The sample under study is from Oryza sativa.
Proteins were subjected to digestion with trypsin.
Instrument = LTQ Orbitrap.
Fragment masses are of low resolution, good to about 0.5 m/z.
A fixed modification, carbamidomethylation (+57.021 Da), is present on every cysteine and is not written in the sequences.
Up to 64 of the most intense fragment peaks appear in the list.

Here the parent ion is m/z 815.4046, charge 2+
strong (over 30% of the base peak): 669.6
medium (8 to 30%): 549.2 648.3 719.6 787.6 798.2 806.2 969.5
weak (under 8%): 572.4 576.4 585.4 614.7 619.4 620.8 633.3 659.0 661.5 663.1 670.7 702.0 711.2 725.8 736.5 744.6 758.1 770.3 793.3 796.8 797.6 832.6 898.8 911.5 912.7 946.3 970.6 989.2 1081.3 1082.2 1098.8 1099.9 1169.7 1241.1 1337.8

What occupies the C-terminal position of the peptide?
It is arginine (R).

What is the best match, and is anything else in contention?
1. YEPAAEHLAVSTWR	very strong, 99%

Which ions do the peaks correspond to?
y4 at 549.2; a6 at 633.3; y5 at 648.3; y12++ at 669.6; y6 at 719.6; b7 at 798.2; p-H2O++ at 806.2; y7 at 832.6; b8 at 911.5; y8 at 969.5; y8 M+1 at 970.6; y9 at 1098.8; y9 M+1 at 1099.9; y10 at 1169.7; y12 at 1337.8